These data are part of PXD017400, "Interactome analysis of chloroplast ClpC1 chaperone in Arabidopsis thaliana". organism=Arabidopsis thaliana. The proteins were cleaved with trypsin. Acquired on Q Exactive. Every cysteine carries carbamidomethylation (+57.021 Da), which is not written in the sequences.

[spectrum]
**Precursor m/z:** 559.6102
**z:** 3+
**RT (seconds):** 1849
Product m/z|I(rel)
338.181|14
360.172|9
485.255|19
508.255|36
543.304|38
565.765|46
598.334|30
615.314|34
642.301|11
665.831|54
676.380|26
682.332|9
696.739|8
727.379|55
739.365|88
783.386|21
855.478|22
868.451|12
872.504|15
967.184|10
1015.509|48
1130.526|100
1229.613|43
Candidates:
1) AQFTVDCKELFYR (confidence 99%)
Modified residues: only the fixed ones
Molecular formula: C76H113N19O22S
Calculated mass: 1675.8028 Da
Precursor mass error: +3.5 ppm
Backbone bonds with an ion: 10 of 12
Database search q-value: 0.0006
Measured neutral mass: 1675.809 Da
Residues the ladder does not order: A1-Q2, Y12-R13
Identified fragments:
338.181: y2
485.255: y3
598.334: y4
727.379: y5
855.478: y6
1015.509: y7
508.255: y7^2
1130.526: y8
565.765: y8^2
1229.613: y9
615.314: y9^2
665.831: y10^2
739.365: y11^2